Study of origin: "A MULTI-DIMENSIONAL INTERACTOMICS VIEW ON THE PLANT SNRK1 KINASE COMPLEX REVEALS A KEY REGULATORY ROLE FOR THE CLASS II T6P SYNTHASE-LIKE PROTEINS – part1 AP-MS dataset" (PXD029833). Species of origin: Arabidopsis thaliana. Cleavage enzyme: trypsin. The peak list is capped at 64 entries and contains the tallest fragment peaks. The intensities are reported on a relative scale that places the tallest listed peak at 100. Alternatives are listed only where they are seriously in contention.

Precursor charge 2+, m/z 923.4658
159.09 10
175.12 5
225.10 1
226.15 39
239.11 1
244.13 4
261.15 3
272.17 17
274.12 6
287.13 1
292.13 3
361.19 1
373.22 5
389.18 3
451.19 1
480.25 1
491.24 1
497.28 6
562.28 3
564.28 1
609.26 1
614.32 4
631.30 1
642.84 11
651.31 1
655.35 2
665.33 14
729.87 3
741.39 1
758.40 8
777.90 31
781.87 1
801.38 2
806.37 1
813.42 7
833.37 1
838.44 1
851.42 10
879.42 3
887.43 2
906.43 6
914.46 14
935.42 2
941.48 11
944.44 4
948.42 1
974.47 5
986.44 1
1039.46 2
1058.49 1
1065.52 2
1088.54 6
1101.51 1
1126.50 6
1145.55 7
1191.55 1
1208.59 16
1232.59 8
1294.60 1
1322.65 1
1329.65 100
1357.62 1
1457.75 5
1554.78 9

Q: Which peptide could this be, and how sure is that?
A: GSFPKPSGFGAGTSAPRPQ (prob. 99%)

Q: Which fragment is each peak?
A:
m/z 226.15: PK internal
m/z 244.13: y2
m/z 274.12: b3-18
m/z 287.13: GAGT internal
m/z 292.13: b3
m/z 361.19: a4
m/z 373.22: FPK internal
m/z 389.18: b4
m/z 480.25: y4-17
m/z 497.28: y4
m/z 564.28: y12-18^2+
m/z 614.32: b6
m/z 631.30: b14-17^2+
m/z 655.35: y6
m/z 665.33: y14^2+
m/z 777.90: y16^2+
m/z 813.42: y8
m/z 851.42: y17^2+
m/z 887.43: b9-18
m/z 914.46: precursor-18^2+
m/z 941.48: y10
m/z 944.44: b10-18
m/z 1088.54: y11
m/z 1145.55: y12
m/z 1191.55: b13
m/z 1232.59: y13
m/z 1329.65: y14
m/z 1457.75: y15
m/z 1554.78: y16

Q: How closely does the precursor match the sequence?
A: From the calculated m/z, 923.4657, an error of +0.1 ppm follows.

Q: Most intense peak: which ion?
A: m/z 1329.65, ion y14, the last 14 residues (PSGFGAGTSAPRPQ), charge 1+.

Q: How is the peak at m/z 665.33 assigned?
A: The m/z 665.33 peak is y14^2+, meaning the last 14 residues (PSGFGAGTSAPRPQ), charge 2+.